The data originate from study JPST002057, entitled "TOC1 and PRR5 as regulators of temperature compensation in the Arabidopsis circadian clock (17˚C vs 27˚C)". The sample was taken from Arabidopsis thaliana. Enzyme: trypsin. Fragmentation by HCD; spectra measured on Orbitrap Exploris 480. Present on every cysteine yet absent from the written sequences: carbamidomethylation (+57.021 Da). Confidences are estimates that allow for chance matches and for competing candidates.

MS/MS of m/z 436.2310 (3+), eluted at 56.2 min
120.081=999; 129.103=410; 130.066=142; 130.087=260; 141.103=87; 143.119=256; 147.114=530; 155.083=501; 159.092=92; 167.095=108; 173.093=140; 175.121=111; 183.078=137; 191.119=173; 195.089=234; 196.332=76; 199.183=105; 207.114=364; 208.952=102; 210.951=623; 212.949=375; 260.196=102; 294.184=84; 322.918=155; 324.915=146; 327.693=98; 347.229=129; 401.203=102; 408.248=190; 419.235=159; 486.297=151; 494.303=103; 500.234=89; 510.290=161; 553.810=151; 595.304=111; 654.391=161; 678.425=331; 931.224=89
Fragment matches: 147.114 y1 | 260.196 y2 | 347.229 y3 | 494.303 y4 | 678.425 y6 | 408.248 y7++ | 510.290 y9++ | 553.810 y10++ | 129.103 y1-H2O | 130.087 y1-NH3 | 183.078 b2-H2O | 173.093 a2 | 419.235 int AIFS | 120.081 F immonium
Ranked matches:
#1 EASFGHAIFSIK, near certain
PTMs: none
Calculated monoisotopic mass: 1305.6717 Da
Intensity explained: 46%
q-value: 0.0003
Precursor neutral mass: 1305.671 Da
Order taken from the database: E1-A2, F4-G5, A7-I8